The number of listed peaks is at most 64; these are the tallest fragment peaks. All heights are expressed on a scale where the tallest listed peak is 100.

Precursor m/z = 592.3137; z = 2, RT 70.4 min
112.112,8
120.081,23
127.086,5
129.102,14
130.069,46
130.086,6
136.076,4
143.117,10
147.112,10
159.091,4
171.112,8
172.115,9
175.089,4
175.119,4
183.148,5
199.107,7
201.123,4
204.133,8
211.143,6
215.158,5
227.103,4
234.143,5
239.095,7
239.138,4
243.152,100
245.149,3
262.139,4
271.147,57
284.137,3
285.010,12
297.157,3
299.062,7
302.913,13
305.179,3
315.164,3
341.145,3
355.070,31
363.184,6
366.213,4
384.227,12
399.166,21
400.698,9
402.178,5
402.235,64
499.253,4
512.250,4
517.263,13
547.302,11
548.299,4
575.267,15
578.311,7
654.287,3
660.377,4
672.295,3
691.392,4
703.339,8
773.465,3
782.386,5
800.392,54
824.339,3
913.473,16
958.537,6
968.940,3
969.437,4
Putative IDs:
  [Delta:H(2)C(2)]-IMLPWDPTGK: highly likely
PTMs: an acetaldehyde adduct on the N-terminus; Error: +1.8 ppm; Intensity explained: 61%; Protein match: Small ribosomal subunit protein uS3 (RPS3, P23396); Species: Homo sapiens; Order not fixed by the main ion series: I1-M2
Assignments:
a1	112.112
y1-H2O	129.102
y1-NH3	130.086
y1	147.112
imm(W)	159.091
internal-PT-CO	171.112
internal-LP-CO	183.148
internal-PT	199.107
y2	204.133
internal-LP	211.143
a2	243.152
b2	271.147
internal-PW	284.137
y3	305.179
b3	384.227
internal-PWD	399.166
y7^2	400.698
y4	402.235
y5-H2O	499.253
internal-LPWD	512.250
y5	517.263
internal-PWDPTG	654.287
y6	703.339
b6	782.386
y7	800.392
y8	913.473

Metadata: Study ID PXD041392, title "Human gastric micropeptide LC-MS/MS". Sample: Homo sapiens. Sample details: extract: 3-10 kDa ultrafiltration fraction. For digestion, trypsin was used. Spectra were acquired by HCD fragmentation; the instrument was Orbitrap Fusion Lumos.